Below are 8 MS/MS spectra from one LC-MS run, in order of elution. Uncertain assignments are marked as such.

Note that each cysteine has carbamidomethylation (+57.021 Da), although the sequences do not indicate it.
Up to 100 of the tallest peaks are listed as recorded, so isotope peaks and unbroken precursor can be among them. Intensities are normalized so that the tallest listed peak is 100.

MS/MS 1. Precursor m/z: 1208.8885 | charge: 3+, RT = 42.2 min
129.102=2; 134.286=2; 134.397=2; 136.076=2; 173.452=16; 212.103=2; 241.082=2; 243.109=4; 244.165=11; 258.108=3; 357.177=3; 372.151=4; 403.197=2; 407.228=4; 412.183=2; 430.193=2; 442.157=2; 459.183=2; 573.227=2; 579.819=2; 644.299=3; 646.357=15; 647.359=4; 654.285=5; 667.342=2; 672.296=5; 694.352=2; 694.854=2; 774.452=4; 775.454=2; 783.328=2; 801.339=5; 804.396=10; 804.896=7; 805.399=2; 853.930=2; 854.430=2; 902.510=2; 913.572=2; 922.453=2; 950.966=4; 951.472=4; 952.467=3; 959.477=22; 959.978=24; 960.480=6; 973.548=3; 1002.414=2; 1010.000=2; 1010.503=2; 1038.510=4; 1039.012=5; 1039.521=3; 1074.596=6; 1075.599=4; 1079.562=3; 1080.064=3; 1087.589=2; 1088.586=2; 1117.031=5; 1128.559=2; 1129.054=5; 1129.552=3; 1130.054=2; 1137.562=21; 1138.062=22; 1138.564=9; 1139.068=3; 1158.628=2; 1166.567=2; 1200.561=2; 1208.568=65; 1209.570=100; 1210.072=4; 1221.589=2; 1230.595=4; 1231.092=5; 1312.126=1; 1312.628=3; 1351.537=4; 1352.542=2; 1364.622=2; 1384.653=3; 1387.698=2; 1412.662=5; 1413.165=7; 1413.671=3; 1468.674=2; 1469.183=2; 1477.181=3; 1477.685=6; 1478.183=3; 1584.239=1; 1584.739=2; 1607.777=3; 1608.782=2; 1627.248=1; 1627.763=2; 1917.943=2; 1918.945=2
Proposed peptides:
  GGQESGGVEGGSYGEPTGTPNVGYN[Deamidated]NANAQKPAAYPK - 0.70
  GGQESGGVEGGSYGEPTGTPNVGYNN[Deamidated]ANAQKPAAYPK - 0.25
Precursor neutral mass: 3623.644 Da
Peak annotations (first sequence):
y2: 244.165
y3: 407.228
y6: 646.357
y7: 774.452
y8: 902.510
y9: 973.548
y10: 1087.589
y11: 1158.628
y11^2: 579.819
y13: 1387.698
y13^2: 694.352
y15: 1607.777
y15^2: 804.396
y16^2: 853.930
y18: 1917.943
y18^2: 959.477
y19^2: 1010.000
y20^2: 1038.510
y22^2: 1137.562
y24^2: 1230.595
y25^2: 1312.126
y28^2: 1412.662
y29^2: 1477.181
y33^2: 1627.248
b3: 243.109
b4: 372.151
b5: 459.183
b7: 573.227
b8: 672.296
b9: 801.339
b12: 1002.414
b15: 1351.537
y1-18: 129.102
y18-17^2: 950.966
y22-18^2: 1128.559
y22-17^2: 1129.054
y24-18^2: 1221.589
b5-17: 442.157
b8-18: 654.285
b9-18: 783.328
a8: 644.299
int(PN): 212.103
int(QE): 258.108
int(PTGT): 357.177
int(PAAY): 403.197
Y immonium: 136.076
y6 13C: 647.359
y13^2 13C: 694.854
y7 13C: 775.454
y15^2 13C: 804.896
y15^2 13C2: 805.399
y16^2 13C: 854.430
y18-17^2 13C: 951.472
y18^2 13C: 959.978
y18^2 13C2: 960.480
y19^2 13C: 1010.503
y20^2 13C: 1039.012
y20^2 13C2: 1039.521
y10 13C: 1088.586
y22-17^2 13C: 1129.552
y22-17^2 13C2: 1130.054
y22^2 13C: 1138.062
y22^2 13C2: 1138.564
y22^2 13C3: 1139.068
y24^2 13C: 1231.092
y25^2 13C: 1312.628
b15 13C: 1352.542
y28^2 13C: 1413.165
y28^2 13C2: 1413.671
y29^2 13C: 1477.685
y29^2 13C2: 1478.183
y15 13C: 1608.782
y33^2 13C: 1627.763
y18 13C: 1918.945

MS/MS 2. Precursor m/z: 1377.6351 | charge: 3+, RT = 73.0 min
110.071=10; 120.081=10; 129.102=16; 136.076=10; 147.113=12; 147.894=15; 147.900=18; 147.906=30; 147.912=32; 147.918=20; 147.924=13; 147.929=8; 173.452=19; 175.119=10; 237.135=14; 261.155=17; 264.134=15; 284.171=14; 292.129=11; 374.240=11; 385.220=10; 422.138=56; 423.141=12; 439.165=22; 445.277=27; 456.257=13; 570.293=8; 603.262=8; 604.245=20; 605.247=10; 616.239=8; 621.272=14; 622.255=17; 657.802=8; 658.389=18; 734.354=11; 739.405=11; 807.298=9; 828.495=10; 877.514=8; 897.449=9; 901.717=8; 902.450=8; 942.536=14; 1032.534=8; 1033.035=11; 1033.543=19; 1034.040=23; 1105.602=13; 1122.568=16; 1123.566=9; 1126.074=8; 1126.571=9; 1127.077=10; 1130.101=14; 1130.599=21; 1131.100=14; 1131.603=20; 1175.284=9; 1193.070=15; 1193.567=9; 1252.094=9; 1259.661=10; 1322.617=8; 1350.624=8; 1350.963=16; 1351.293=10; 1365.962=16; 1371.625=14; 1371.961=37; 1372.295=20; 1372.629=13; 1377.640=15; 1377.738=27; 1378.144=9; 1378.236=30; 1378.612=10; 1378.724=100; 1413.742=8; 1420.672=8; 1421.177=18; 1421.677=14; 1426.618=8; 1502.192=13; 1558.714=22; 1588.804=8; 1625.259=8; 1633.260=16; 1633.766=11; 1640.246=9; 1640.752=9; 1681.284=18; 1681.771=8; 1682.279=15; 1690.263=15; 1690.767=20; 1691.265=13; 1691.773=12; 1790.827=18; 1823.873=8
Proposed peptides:
  QYM[Oxidation]LSITYNCPTSEFNDKEGFFSGLSLDEANVATHK isolated at M+1 - 0.85
  none of these - 0.15
Formula: C181H269N45O62S2 | Precursor neutral mass: 4129.883 Da (M+1 peak)
Peak annotations:
y1: 147.113
y2: 284.171
y3: 385.220
y4: 456.257
y15: 1588.804
y26^2: 1420.672
b2: 292.129
b3: 439.165
y1-18: 129.102
b3-17: 422.138
b5-18: 621.272
b5-17: 622.255
b6-18: 734.354
a2: 264.134
precursor-17^3: 1371.625
H immonium: 110.071
F immonium: 120.081
Y immonium: 136.076
b3-17 13C: 423.141
precursor-17^3 13C: 1371.961
precursor-17^3 13C2: 1372.295
precursor-17^3 13C3: 1372.629
y26^2 13C: 1421.177
y26^2 13C2: 1421.677

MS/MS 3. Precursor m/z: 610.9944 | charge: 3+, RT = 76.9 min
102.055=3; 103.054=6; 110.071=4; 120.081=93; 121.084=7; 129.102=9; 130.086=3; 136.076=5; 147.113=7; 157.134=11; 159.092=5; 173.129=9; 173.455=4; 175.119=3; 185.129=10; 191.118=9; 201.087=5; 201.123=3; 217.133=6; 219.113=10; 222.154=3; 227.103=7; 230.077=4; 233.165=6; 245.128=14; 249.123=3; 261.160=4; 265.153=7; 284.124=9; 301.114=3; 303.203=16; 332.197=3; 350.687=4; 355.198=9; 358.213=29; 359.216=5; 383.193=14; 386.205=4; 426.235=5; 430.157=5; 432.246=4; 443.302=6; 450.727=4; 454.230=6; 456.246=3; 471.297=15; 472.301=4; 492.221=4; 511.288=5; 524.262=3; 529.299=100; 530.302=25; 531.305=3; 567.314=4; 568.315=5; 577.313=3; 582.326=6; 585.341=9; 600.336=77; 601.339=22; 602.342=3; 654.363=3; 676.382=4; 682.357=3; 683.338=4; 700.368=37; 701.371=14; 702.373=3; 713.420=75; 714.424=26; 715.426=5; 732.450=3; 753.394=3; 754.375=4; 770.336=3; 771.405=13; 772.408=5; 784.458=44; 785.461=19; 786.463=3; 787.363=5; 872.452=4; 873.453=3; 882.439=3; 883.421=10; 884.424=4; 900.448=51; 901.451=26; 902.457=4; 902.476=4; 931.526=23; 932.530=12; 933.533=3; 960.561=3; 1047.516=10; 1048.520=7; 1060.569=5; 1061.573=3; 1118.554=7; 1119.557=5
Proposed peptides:
  PFLINDAEFALAPEGVK - 0.99
Formula: C86H131N19O25 | Precursor neutral mass: 1829.961 Da
Peak annotations:
y1: 147.113
y3: 303.203
y4: 432.246
y5: 529.299
y5^2: 265.153
y6: 600.336
y7: 713.420
y8: 784.458
y9: 931.526
y10: 1060.569
b2: 245.128
b3: 358.213
b4: 471.297
b5: 585.341
b6: 700.368
b7: 771.405
b8: 900.448
b9: 1047.516
b10: 1118.554
y1-18: 129.102
y1-17: 130.086
y5-18: 511.288
y6-18: 582.326
b5-17: 568.315
b6-18: 682.357
b6-17: 683.338
b7-18: 753.394
b7-17: 754.375
b8-18: 882.439
b8-17: 883.421
a2: 217.133
a4: 443.302
a8: 872.452
int(AL-28): 157.134
int(AL): 185.129
int(FA-28): 191.118
int(AE): 201.087
int(FA): 219.113
int(PE): 227.103
int(ND): 230.077
int(FL-28): 233.165
int(FL): 261.160
int(PEG): 284.124
int(NDA): 301.114
int(FAL): 332.197
int(PEGV): 383.193
int(NDAE): 430.157
int(LIND): 456.246
E immonium: 102.055
F immonium: 120.081
F immonium 13C: 121.084
b3 13C: 359.216
b4 13C: 472.301
y5 13C: 530.302
y5 13C2: 531.305
y6 13C: 601.339
y6 13C2: 602.342
b6 13C: 701.371
b6 13C2: 702.373
y7 13C: 714.424
y7 13C2: 715.426
b7 13C: 772.408
y8 13C: 785.461
y8 13C2: 786.463
a8 13C: 873.453
b8-17 13C: 884.424
b8 13C: 901.451
b8 13C2: 902.457
y9 13C: 932.530
y9 13C2: 933.533
b9 13C: 1048.520
y10 13C: 1061.573
b10 13C: 1119.557

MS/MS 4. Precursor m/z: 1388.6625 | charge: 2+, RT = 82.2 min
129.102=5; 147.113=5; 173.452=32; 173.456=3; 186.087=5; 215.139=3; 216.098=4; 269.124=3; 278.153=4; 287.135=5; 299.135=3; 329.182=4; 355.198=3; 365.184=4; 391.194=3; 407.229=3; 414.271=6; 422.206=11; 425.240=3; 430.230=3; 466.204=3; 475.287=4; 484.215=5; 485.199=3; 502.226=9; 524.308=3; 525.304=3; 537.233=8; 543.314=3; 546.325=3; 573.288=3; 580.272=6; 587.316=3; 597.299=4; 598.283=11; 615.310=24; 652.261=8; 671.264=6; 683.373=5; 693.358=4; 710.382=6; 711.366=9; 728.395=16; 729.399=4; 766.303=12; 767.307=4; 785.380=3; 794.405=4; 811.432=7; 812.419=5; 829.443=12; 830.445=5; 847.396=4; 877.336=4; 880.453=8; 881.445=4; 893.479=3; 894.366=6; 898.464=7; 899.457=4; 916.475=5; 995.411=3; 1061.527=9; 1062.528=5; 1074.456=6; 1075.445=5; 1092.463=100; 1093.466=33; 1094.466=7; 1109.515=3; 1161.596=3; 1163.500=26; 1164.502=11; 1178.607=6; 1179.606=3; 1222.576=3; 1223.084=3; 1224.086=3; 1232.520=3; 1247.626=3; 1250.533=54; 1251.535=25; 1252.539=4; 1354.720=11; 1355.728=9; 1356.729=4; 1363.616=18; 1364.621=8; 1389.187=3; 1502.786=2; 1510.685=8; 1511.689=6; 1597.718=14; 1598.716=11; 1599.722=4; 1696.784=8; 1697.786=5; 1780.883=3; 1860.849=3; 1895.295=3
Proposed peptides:
  NATSQLLTSYVSFISAPTQNDDGSMK isolated at M+1 - 0.99
Formula: C118H187N31O44S | Precursor neutral mass: 2775.310 Da (M+1 peak)
Peak annotations:
y1: 147.113
y2: 278.153
y3: 365.184
y4: 422.206
y5: 537.233
y6: 652.261
y7: 766.303
y8: 894.366
y9: 995.411
y10: 1092.463
y11: 1163.500
y12: 1250.533
y13: 1363.616
y14: 1510.685
y15: 1597.718
y16: 1696.784
b2: 186.087
b3: 287.135
b5: 502.226
b6: 615.310
b7: 728.395
b8: 829.443
b9: 916.475
b11: 1178.607
y1-18: 129.102
y8-17: 877.336
y10-18: 1074.456
y10-17: 1075.445
y12-18: 1232.520
b3-18: 269.124
b5-18: 484.215
b5-17: 485.199
b6-18: 597.299
b6-17: 598.283
b7-18: 710.382
b7-17: 711.366
b8-18: 811.432
b8-17: 812.419
b9-18: 898.464
b10-18: 1061.527
b12-18: 1247.626
a6: 587.316
int(LT): 215.139
int(SQ): 216.098
int(SQL): 329.182
int(TSQL): 430.230
int(PTQNDD): 671.264
b7 13C: 729.399
y7 13C: 767.307
b8 13C: 830.445
b10-18 13C: 1062.528
y10 13C: 1093.466
y10 13C2: 1094.466
y11 13C: 1164.502
b11 13C: 1179.606
y12 13C: 1251.535
y12 13C2: 1252.539
y13 13C: 1364.621
y14 13C: 1511.689
y15 13C: 1598.716
y15 13C2: 1599.722
y16 13C: 1697.786

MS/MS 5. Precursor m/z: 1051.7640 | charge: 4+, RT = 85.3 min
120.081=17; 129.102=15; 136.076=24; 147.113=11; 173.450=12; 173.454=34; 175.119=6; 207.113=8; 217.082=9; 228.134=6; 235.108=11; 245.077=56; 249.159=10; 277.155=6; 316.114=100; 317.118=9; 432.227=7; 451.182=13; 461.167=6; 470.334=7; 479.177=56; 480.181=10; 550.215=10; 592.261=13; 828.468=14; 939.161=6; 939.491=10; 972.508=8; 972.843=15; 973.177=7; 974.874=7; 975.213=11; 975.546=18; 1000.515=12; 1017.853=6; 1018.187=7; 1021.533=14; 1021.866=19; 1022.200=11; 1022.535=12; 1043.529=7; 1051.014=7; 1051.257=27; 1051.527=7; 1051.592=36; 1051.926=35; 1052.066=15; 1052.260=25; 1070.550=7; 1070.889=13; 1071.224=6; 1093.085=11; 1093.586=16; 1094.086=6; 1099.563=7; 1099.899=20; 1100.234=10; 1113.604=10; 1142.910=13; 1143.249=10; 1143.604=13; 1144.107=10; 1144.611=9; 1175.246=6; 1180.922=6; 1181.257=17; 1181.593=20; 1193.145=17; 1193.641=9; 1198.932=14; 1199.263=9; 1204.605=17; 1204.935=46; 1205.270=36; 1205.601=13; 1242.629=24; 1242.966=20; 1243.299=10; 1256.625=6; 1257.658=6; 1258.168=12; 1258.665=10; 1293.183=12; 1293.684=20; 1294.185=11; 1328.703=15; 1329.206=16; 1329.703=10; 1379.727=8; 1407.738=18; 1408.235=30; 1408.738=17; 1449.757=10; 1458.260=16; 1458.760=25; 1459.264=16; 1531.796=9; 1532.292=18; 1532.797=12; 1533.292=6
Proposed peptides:
  DEAYIADESFFTGTAAEVTPIKDIDNYIIGDGNRGPVTK isolated at M+1 - 0.99
Formula: C186H284N46O65 | Precursor neutral mass: 4203.027 Da (M+1 peak)
Peak annotations:
y1: 147.113
y8: 828.468
y10: 1000.515
y11: 1113.604
y20^2: 1093.085
y21^2: 1143.604
y22^2: 1193.145
y23^2: 1257.658
y24^2: 1293.183
y25^2: 1328.703
y27^2: 1407.738
y28^2: 1458.260
y28^3: 972.508
y29^2: 1531.796
y29^3: 1021.533
y30^3: 1070.550
y31^3: 1099.563
y33^3: 1180.922
y34^3: 1204.605
b2: 245.077
b3: 316.114
b4: 479.177
b5: 592.261
y1-18: 129.102
y28-17^2: 1449.757
b4-18: 461.167
a2: 217.082
a4: 451.182
int(AY-28): 207.113
int(AY): 235.108
int(YI-28): 249.159
int(YI): 277.155
F immonium: 120.081
Y immonium: 136.076
b3 13C: 317.118
b4 13C: 480.181
y28^3 13C: 972.843
y28^3 13C2: 973.177
y29^3 13C: 1021.866
y29^3 13C2: 1022.200
y29^3 13C3: 1022.535
y30^3 13C: 1070.889
y30^3 13C2: 1071.224
y20^2 13C: 1093.586
y20^2 13C2: 1094.086
y31^3 13C: 1099.899
y31^3 13C2: 1100.234
y21^2 13C: 1144.107
y21^2 13C2: 1144.611
y33^3 13C: 1181.257
y33^3 13C2: 1181.593
y22^2 13C: 1193.641
y34^3 13C: 1204.935
y34^3 13C2: 1205.270
y34^3 13C3: 1205.601
y23^2 13C: 1258.168
y23^2 13C2: 1258.665
y24^2 13C: 1293.684
y24^2 13C2: 1294.185
y25^2 13C: 1329.206
y25^2 13C2: 1329.703
y27^2 13C: 1408.235
y27^2 13C2: 1408.738
y28^2 13C: 1458.760
y28^2 13C2: 1459.264
y29^2 13C: 1532.292
y29^2 13C2: 1532.797
y29^2 13C3: 1533.292

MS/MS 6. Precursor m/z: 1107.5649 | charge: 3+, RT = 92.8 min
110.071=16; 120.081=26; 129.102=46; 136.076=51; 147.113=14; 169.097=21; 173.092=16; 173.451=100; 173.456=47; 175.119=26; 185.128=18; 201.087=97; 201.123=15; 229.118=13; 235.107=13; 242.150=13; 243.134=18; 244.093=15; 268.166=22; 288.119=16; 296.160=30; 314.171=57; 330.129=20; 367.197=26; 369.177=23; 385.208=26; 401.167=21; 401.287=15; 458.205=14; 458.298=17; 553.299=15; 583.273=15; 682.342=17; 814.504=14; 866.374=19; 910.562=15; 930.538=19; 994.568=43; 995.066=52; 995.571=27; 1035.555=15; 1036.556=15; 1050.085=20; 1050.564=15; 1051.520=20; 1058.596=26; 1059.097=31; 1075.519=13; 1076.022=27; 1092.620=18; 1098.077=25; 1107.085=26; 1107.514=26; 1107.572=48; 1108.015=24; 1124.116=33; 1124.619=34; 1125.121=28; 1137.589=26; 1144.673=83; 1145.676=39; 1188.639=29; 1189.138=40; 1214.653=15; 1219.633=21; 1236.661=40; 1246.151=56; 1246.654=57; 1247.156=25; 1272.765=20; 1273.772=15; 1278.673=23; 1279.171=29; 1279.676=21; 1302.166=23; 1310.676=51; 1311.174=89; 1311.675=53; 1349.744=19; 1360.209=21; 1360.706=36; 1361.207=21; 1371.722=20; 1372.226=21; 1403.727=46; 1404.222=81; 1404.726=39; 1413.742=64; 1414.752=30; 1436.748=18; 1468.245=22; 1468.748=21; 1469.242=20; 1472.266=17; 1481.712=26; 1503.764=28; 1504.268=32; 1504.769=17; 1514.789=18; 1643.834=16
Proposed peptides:
  EAIAESVEDEMQGADILM[Oxidation]VKPALAYLDIIR isolated at M+1 - 0.99
Formula: C145H239N35O49S2 | Precursor neutral mass: 3319.673 Da (M+1 peak)
Peak annotations:
y1: 175.119
y3: 401.287
y10: 1144.673
y11: 1272.765
y16^2: 930.538
y18^2: 994.568
y19^2: 1058.596
y20^2: 1124.116
y21^2: 1188.639
y22^2: 1246.151
y23^2: 1310.676
y24^2: 1360.209
y25^2: 1403.727
y26^2: 1468.245
y27^2: 1503.764
b2: 201.087
b3: 314.171
b4: 385.208
y19-17^2: 1050.085
y23-64^2: 1278.673
y23-17^2: 1302.166
y25-64^2: 1371.722
b3-18: 296.160
b4-18: 367.197
b6-18: 583.273
b7-18: 682.342
a2: 173.092
int(PA): 169.097
int(AI): 185.128
int(VE-28): 201.123
int(VE): 229.118
int(AY): 235.107
int(GAD): 244.093
int(AES): 288.119
Y immonium: 136.076
y18^2 13C: 995.066
y18^2 13C2: 995.571
y19^2 13C: 1059.097
y20^2 13C: 1124.619
y20^2 13C2: 1125.121
y10 13C: 1145.676
y21^2 13C: 1189.138
y22^2 13C: 1246.654
y22^2 13C2: 1247.156
y11 13C: 1273.772
y23-64^2 13C: 1279.171
y23-64^2 13C2: 1279.676
y23^2 13C: 1311.174
y23^2 13C2: 1311.675
y24^2 13C: 1360.706
y24^2 13C2: 1361.207
y25-64^2 13C: 1372.226
y25^2 13C: 1404.222
y25^2 13C2: 1404.726
y26^2 13C: 1468.748
y26^2 13C2: 1469.242
y27^2 13C: 1504.268
y27^2 13C2: 1504.769

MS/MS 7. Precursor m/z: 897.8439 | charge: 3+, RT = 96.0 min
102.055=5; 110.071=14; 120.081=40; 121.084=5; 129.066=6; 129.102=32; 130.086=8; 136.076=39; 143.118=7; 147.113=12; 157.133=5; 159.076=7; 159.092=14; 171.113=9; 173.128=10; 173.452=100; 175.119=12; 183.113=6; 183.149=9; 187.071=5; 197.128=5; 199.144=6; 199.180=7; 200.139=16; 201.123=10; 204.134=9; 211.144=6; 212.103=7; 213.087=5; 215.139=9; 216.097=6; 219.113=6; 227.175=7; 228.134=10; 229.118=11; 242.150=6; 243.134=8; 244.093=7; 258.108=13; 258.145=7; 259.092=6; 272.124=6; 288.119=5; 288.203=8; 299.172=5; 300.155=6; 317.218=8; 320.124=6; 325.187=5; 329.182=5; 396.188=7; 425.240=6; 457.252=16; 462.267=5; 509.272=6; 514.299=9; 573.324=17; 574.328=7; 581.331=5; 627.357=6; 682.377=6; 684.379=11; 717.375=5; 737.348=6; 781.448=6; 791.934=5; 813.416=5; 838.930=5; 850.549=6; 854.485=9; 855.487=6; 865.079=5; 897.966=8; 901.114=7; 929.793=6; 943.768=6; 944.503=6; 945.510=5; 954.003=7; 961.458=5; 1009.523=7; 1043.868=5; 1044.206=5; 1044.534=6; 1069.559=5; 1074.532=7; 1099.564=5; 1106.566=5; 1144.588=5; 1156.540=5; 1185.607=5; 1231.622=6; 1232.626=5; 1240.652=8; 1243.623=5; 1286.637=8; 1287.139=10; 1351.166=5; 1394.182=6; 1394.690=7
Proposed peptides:
  VVEPIASISTGSIGLDLALGIGGIPQGR isolated at M+1 - 0.70
  VVEPIASISTGSLGLDLALGIGGIPQGR isolated at M+1 - 0.10
  none of these - 0.20
Precursor neutral mass: 2690.510 Da (M+1 peak)
Peak annotations (first sequence):
y1: 175.119
y4: 457.252
y6: 627.357
y7: 684.379
y9: 854.485
b2: 199.144
b4: 425.240
E immonium: 102.055
y9 13C: 855.487

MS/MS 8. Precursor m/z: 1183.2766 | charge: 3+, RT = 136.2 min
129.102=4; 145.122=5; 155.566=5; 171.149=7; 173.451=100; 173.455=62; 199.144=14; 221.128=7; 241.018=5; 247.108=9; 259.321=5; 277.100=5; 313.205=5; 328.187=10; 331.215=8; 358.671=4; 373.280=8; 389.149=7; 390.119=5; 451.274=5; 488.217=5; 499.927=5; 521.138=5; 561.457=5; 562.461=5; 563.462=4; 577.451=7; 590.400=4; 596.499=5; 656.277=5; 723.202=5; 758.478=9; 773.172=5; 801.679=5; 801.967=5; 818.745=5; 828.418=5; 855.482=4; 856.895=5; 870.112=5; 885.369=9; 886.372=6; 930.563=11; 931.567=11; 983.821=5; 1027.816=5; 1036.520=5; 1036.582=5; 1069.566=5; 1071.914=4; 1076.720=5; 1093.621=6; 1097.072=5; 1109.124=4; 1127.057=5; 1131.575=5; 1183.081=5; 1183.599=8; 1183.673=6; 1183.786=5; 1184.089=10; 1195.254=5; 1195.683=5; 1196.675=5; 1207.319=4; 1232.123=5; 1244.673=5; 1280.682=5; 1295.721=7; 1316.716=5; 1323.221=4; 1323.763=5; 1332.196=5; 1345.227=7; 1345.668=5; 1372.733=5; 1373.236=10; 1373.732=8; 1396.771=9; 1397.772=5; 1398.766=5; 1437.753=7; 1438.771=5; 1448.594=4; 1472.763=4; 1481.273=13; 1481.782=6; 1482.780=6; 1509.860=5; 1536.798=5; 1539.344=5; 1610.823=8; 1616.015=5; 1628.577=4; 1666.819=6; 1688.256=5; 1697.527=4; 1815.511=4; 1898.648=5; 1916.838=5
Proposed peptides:
  VVEMQSEGGAAGTVHGSLQAGALTTTYTASQGLLLK isolated at M+1 - 0.45
  VVEMQSEGGAAGTVHGSLQ[Deamidated]AGALTTTYTASQGLLLK - 0.30
  none of these - 0.25
Precursor neutral mass: 3546.808 Da (M+1 peak)
Peak annotations (first sequence):
y3: 373.280
y7: 758.478
y9: 930.563
y10: 1093.621
y12: 1295.721
y13: 1396.771
y14: 1509.860
y25^2: 1244.673
y29^2: 1372.733
b2: 199.144
b3: 328.187
y1-18: 129.102
a2: 171.149
y9 13C: 931.567
y29^2 13C: 1373.236
y29^2 13C2: 1373.732
y13 13C: 1397.772
y13 13C2: 1398.766

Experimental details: Species listed for the study: Sulfurospirillum multivorans and Sulfurospirillum cavolei NBRC 109482. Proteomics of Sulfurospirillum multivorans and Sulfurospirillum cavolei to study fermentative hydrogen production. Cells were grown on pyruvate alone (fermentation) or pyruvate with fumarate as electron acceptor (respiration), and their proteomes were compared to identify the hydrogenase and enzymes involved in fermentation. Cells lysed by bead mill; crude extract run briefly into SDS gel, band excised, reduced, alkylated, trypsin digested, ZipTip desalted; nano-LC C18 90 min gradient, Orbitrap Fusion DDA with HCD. Sample details: material: cells; extract: crude extract, short SDS gel cleanup. enzyme=trypsin. Fragmentation: HCD; instrument: Orbitrap Fusion.